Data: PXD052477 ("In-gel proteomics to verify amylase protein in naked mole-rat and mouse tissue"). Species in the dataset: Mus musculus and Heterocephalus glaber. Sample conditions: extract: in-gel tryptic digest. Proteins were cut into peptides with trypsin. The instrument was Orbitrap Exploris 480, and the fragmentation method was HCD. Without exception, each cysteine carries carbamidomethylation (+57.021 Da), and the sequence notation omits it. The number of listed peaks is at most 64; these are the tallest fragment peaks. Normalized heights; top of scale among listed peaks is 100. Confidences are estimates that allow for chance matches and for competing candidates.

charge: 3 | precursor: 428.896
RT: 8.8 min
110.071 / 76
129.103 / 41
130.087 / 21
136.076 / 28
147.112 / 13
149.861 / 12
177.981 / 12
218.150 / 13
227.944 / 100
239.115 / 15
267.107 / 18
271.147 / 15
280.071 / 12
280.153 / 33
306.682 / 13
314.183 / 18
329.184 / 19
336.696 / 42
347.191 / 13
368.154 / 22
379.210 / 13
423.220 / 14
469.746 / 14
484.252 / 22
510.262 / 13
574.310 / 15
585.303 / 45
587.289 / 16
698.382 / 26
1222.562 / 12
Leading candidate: HKGTYLTHEAK (0.99)
Calculated monoisotopic mass: 1283.6622 Da; Share of listed intensity explained: 61%; Bond coverage: 8 of 10; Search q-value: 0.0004; Observed mass: 1283.666 Da
Peak identities: Imm-H 110.071; y1-H2O 129.103; y1-NH3 130.087; Imm-Y 136.076; y1 147.112; y2 218.150; internal TH 239.115; internal HE 267.107; y3-H2O 329.184; y3 347.191; internal THE 368.154; p-NH3^3+ 423.220; b8^2+ 469.746; y4 484.252; y9^2+ 510.262; y10^2+ 574.310; y5 585.303; b5 587.289; y6 698.382